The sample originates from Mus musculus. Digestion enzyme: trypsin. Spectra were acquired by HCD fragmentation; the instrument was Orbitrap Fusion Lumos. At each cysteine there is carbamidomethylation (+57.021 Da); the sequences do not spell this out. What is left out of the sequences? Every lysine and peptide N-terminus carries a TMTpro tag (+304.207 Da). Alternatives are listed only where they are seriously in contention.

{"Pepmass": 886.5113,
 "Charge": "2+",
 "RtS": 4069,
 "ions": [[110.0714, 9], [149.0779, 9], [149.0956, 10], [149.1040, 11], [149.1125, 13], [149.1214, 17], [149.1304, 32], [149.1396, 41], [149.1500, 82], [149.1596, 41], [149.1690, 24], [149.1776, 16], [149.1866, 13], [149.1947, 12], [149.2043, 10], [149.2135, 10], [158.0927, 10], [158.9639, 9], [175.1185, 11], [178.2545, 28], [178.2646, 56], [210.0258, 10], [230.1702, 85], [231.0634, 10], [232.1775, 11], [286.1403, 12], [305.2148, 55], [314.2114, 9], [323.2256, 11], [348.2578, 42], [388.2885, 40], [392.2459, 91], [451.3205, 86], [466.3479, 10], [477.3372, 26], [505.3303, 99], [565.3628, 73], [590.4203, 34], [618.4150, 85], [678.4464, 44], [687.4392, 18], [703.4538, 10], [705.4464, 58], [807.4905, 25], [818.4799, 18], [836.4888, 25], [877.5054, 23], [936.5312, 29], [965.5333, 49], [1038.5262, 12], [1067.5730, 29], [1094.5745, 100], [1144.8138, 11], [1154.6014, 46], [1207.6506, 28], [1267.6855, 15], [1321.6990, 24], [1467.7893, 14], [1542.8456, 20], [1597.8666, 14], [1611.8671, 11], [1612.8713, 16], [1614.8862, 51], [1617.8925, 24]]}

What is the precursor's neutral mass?
A neutral mass of 1771.008 Da follows from (m/z − 1.00728) × 2.

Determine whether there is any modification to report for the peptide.
None.

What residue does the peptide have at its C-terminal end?
Lysine, i.e. K.

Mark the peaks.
{"y1": 451.3205, "y2": 565.3628, "y3": 678.4464, "y4": 807.4905, "y5": 936.5312, "y6": 1067.5730, "y7": 1154.6014, "y8": 1267.6855, "b1": 392.2459, "b2": 505.3303, "b3": 618.4150, "b4": 705.4464, "b5": 836.4888, "b6": 965.5333, "b7": 1094.5745, "b8": 1207.6506, "b9": 1321.6990, "b4-H2O": 687.4392, "b5-H2O": 818.4799, "a2": 477.3372, "a3": 590.4203, "precursor-H2O++": 877.5054, "tag ion": 305.2148}

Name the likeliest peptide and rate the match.
SLISMEEINK (confidence 99%)